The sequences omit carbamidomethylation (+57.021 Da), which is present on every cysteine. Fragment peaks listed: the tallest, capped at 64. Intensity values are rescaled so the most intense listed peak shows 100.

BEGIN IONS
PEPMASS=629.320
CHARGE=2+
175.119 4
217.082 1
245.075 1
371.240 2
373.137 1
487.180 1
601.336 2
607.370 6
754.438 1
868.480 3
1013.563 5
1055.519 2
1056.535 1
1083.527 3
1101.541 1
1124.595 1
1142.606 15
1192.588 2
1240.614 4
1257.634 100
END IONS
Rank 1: DEQNFPRPVR [confident]
Modifications: none | Calculated mass: 1256.6262 Da | Intensity explained: 92% | Backbone bonds with an ion: 6 of 9 | Protein: ATP synthase subunit b (LOC113502221, A0A7E5WGH6) | Position in protein: 32-41
Assigned peaks: {"175.119": "y1+", "371.240": "y3+", "1013.563": "y8+", "1142.606": "y9+", "245.075": "b2+", "373.137": "b3+", "487.180": "b4+", "1083.527": "b9+", "607.370": "y5-NH3+", "754.438": "y6-NH3+", "868.480": "y7-NH3+", "1124.595": "y9-H2O+", "217.082": "a2+", "1257.634": "parent+"}

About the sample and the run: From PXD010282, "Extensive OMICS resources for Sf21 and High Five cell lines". The study covers Spodoptera frugiperda and Trichoplusia ni. enzyme=trypsin. Processing: isotope clusters collapsed and converted to charge 1; other peaks left as measured.